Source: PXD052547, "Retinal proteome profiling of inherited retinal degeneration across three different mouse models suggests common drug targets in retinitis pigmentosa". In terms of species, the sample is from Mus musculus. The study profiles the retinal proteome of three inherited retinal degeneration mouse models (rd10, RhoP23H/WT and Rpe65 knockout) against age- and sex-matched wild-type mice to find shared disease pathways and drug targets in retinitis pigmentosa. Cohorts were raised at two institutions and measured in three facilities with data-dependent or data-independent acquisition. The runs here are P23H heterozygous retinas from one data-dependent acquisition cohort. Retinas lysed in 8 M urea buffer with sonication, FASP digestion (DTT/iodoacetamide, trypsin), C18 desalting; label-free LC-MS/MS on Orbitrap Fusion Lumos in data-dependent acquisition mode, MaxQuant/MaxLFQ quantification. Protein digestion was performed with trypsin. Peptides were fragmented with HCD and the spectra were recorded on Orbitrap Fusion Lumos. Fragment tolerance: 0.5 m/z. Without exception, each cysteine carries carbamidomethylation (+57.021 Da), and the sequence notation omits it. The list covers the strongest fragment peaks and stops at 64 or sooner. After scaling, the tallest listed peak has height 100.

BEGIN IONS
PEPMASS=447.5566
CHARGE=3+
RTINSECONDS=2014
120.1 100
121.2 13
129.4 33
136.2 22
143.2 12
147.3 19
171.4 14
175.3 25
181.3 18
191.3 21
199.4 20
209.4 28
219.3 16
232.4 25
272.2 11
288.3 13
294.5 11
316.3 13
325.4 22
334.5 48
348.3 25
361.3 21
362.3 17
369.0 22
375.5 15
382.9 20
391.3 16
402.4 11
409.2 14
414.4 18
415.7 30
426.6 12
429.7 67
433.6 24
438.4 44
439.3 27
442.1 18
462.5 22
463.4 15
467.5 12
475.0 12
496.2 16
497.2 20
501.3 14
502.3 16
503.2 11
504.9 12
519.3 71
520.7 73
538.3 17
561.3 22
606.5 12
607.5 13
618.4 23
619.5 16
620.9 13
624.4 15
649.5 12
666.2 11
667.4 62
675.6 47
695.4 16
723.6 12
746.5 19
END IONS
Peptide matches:
* KFGDAVVQSDM(ox)K (almost certain, 99%)
Modifications: oxidation on M11
Molecular formula: C57H93N15O20S
Calculated mass: 1339.6442 Da
Observed mass: 1339.648 Da
Interpreted peaks: Imm-F 120.1 | b_5 519.3 | b_6 618.4 | y_1 147.3 | y_4 496.2 | b_5-NH3 502.3 | y_5 624.4 | y_3 409.2 | y_9^2 504.9